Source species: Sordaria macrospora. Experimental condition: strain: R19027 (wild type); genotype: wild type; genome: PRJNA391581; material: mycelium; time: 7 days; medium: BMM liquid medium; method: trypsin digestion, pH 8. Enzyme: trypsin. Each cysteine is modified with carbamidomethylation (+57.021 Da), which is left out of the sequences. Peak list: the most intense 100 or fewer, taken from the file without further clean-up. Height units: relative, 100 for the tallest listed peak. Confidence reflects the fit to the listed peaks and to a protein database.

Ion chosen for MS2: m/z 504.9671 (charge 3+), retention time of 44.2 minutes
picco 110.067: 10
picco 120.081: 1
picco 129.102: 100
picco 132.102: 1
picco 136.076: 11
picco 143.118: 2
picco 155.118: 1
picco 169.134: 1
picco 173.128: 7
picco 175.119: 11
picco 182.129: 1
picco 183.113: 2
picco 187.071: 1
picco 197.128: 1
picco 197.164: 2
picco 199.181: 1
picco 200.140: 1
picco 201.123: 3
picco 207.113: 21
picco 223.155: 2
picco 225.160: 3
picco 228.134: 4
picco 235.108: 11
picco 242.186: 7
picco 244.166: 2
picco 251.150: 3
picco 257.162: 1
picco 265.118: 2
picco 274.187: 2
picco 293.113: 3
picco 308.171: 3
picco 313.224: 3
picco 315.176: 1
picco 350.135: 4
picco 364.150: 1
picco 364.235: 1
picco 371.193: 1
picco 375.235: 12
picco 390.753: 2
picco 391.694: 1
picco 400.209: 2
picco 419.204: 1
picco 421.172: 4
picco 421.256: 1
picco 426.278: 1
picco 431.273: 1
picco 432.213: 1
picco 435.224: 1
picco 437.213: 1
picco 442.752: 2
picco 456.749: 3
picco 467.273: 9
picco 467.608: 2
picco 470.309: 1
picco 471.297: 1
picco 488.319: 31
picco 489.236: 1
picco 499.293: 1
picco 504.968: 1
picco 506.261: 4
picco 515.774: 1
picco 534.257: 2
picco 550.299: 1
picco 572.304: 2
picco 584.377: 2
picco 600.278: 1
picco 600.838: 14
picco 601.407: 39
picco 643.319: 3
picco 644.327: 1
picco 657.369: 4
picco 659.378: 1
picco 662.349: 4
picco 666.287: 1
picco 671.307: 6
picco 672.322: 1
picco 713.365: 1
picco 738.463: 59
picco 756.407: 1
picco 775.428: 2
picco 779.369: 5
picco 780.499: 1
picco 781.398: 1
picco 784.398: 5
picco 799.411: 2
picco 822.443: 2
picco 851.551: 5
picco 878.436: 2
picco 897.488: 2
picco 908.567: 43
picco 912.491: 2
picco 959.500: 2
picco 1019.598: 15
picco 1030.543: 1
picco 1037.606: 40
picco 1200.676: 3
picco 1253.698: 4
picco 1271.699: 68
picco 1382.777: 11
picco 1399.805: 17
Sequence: LKAYEGLHLLTVR
Confidence: 99%
Formula: C70H117N19O18
Theoretical neutral mass: 1511.8824 Da
Error: -1.9 ppm
Cleavages seen: 12 of 12
Organism: Sordaria macrospora
Observed mass: 1511.879 Da
Peak identities: 175.12 (y1) | 274.19 (y2) | 375.24 (y3) | 488.32 (y4) | 601.41 (y5) | 738.46 (y6) | 851.55 (y7) | 426.28 (y7++) | 908.57 (y8) | 1037.61 (y9) | 1200.68 (y10) | 600.84 (y10++) | 1271.70 (y11) | 1399.81 (y12) | 467.27 (y12+++) | 242.19 (b2) | 313.22 (b3) | 662.35 (b6) | 775.43 (b7) | 912.49 (b8) | 456.75 (b8++) | 257.16 (y2-NH3) | 470.31 (y4-H2O) | 471.30 (y4-NH3) | 584.38 (y5-NH3) | 1019.60 (y9-H2O) | 1253.70 (y11-H2O) | 1382.78 (y12-NH3) | 225.16 (b2-NH3) | 499.29 (p-NH3+++) | 504.97 (p+++) | 187.07 (int EG) | 200.14 (int KA) | 207.11 (int AY-CO) | 223.16 (int LH-CO) | 235.11 (int AY) | 251.15 (int LH) | 265.12 (int YE-CO) | 293.11 (int YE) | 308.17 (int GLH) | 350.14 (int YEG) | 364.15 (int AYE) | 364.24 (int LHL) | 421.17 (int AYEG) | 421.26 (int GLHL) | 437.21 (int EGLH) | 136.08 (immonium Y) | 467.61 (y12+++ 13C)
Further peaks fit a co-eluting peptide: SIGLIAHYLDQKR, charge 3, m/z 505.29; its peaks: 201.12 (b2) | 431.27 (y3) | 659.38 (y5) | 822.44 (y6) | 959.50 (y7) | 1030.54 (y8)